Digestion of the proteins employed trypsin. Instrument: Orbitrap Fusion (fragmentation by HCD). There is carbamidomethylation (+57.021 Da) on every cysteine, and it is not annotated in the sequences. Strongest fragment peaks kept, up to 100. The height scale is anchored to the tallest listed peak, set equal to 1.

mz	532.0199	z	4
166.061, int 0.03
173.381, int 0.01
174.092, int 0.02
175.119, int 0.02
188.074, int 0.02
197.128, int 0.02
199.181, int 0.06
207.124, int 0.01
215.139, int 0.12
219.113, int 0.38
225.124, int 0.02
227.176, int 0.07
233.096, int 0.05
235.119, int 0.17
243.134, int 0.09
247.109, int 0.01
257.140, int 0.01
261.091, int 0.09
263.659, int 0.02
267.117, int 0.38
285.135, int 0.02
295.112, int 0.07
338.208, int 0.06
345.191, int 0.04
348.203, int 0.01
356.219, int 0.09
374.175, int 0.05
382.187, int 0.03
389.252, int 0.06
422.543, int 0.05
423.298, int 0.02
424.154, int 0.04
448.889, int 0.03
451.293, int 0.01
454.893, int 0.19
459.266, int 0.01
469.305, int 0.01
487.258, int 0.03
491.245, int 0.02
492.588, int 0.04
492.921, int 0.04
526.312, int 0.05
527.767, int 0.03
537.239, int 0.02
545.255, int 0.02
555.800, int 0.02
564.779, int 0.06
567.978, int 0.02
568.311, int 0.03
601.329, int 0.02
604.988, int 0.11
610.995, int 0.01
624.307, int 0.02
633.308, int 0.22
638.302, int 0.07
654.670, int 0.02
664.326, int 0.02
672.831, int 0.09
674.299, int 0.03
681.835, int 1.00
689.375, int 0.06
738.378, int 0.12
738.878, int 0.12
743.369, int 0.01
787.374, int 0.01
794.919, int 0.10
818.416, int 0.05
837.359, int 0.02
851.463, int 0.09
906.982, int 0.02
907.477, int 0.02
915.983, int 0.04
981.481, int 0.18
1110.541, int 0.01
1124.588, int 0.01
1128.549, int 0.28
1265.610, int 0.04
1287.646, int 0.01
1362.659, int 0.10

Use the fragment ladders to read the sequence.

Precursor m/z = 532.0199, charge = 4+, neutral mass = 2124.050 Da.

y fragments, read from the C-terminus, starting with one water and one proton (19.018):
y1 175.119: +156.101 = R
y3 389.252: +214.133 = possibly L/I + T (order not shown)
y4 526.312: +137.060 = H
y5 689.375: +163.063 = Y
y6 818.416: +129.041 = E
y7 981.481: +163.065 = Y
y8 1128.549: +147.068 = F
y9 1265.610: +137.061 = H
y10 1362.659: +97.049 = P
The gap from the last y ion to the whole peptide (MH+) is 762.40, which corresponds to a gap (residues unknown)

Reading the b ions from the N-terminus, with a proton (1.007) as the start:
b2 295.112: +294.105 = possibly F + M(+15.99), or M + Y (order not shown)
b3 424.154: +129.042 = E
b4 537.239: +113.085 = L/I

From b 537.239, y 1362.659 and the neutral mass: 226.17 = a gap consistent with L/I + L/I

So far the sequence reads [294.105 Da]EL[226.17 Da]PHFYEYH[214.133 Da]R, with masses in place of the unread parts. Each L may be isoleucine.

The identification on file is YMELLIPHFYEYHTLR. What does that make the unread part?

The gap of 294.105 is YM, calculated 294.104.
The gap of 226.17 is LI, calculated 226.168.
The gap of 214.133 is TL, calculated 214.132.
Peptide mass: 2124.050 Da (calculated).

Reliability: secure
Annotated peaks: 175.119 is y1, 197.128 is internal TL-H2O, 199.181 is internal LL-CO, 207.124 is internal PH-CO, 215.139 is internal TL, 225.124 is internal EL-H2O, 227.176 is internal LL, 233.096 is internal ME-CO, 235.119 is internal PH, 243.134 is internal EL, 257.140 is internal HF-CO, 261.091 is internal ME, 263.659 is y4²⁺, 267.117 is a2, 285.135 is internal HF, 295.112 is b2, 338.208 is internal ELL-H2O, 345.191 is y5²⁺, 348.203 is internal IPH, 356.219 is internal ELL, 374.175 is internal MEL, 382.187 is internal PHF, 389.252 is y3, 422.543 is y9³⁺, 424.154 is b3, 454.893 is y10³⁺, 469.305 is internal ELLI, 487.258 is internal MELL, 491.245 is y7²⁺, 492.588 is y11³⁺, 492.921 is y11³⁺ iso1, 526.312 is y4, 527.767 is prec-NH3⁴⁺, 537.239 is b4, 545.255 is internal PHFY, 564.779 is y8²⁺, 567.978 is y13³⁺, 568.311 is y13³⁺ iso1, 610.995 is y14³⁺, 624.307 is y9-H2O²⁺, 633.308 is y9²⁺, 654.670 is y15³⁺, 672.831 is y10-H2O²⁺, 674.299 is internal PHFYE, 681.835 is y10²⁺, 689.375 is y5, 738.378 is y11²⁺, 738.878 is y11²⁺ iso1, 794.919 is y12²⁺, 818.416 is y6, 837.359 is internal PHFYEY, 851.463 is y13²⁺, 906.982 is y14-H2O²⁺, 907.477 is y14-NH3²⁺, 915.983 is y14²⁺, 981.481 is y7, 1110.541 is y8-H2O, 1128.549 is y8, 1265.610 is y9, 1362.659 is y10